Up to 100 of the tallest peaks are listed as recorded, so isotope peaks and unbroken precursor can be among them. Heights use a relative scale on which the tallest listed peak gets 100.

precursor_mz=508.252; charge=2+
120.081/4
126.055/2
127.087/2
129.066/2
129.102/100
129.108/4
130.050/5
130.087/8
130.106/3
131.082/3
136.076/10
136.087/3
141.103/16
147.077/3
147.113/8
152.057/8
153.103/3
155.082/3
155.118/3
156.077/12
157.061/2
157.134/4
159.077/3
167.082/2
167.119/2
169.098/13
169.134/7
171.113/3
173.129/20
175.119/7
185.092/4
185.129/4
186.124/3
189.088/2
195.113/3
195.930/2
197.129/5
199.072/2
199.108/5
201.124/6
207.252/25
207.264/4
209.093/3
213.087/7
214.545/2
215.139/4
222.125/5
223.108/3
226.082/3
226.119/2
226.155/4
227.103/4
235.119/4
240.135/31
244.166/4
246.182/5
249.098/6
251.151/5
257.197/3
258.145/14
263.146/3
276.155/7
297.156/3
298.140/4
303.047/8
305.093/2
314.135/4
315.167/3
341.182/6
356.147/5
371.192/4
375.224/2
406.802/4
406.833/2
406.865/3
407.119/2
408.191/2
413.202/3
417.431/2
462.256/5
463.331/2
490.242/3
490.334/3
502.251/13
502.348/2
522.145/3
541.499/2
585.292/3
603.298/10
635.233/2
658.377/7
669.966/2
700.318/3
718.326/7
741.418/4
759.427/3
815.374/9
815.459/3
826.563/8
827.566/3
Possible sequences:
  LSPDTPEEK, probability 0.99
Molecular formula: C43H70N10O18 | Termini: one end was not made by the enzyme | Stretches of unproven order: L1-S2, P6-E7
Peak identities:
- 129.102: y1-H2O
- 130.087: y1-NH3
- 147.113: y1
- 173.129: a2
- 201.124: b2
- 258.145: y2-H2O
- 276.155: y2
- 408.191: y7^2
- 413.202: b4
- 502.251: y4
- 585.292: y5-H2O
- 603.298: y5
- 700.318: y6-H2O
- 718.326: y6
- 815.374: y7

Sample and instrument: The biological source of the sample is Homo sapiens. Sample details: material: organoid conditioned medium; treatment: forskolin; dose: 10 µM; time: 24 h secretion after 5 days differentiation; extract: 10 kDa filtrate, endogenous peptides. The digest was prepared with trypsin. For these measurements the instrument was Q Exactive HF and fragmentation was done by HCD.